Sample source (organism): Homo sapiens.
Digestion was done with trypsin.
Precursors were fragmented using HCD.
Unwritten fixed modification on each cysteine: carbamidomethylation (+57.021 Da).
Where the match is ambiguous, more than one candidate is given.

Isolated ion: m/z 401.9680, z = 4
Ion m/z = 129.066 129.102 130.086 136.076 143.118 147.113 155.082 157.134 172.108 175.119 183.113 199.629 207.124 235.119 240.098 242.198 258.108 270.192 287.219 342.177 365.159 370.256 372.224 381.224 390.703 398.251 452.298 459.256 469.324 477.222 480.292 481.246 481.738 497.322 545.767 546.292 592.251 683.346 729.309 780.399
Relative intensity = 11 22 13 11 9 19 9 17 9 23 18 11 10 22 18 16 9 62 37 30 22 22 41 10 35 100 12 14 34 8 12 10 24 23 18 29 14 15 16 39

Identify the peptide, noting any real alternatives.
RLQVEQAPHSSPGAK - 99%

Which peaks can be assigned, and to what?
147.113 (y1); 372.224 (y4); 459.256 (y5); 546.292 (y6); 683.346 (y7); 342.177 (y7(2+)); 780.399 (y8); 390.703 (y8(2+)); 270.192 (b2); 398.251 (b3); 199.629 (b3(2+)); 497.322 (b4); 129.102 (y1-H2O); 130.086 (y1-NH3); 481.246 (y10-H2O(2+)); 481.738 (y10-NH3(2+)); 545.767 (y11-H2O(2+)); 381.224 (b3-NH3); 480.292 (b4-NH3); 242.198 (a2); 370.256 (a3); 469.324 (a4); 129.066 (internal GA); 155.082 (internal PG); 207.124 (internal PH-CO); 235.119 (internal PH); 240.098 (internal EQ-H2O); 258.108 (internal EQ)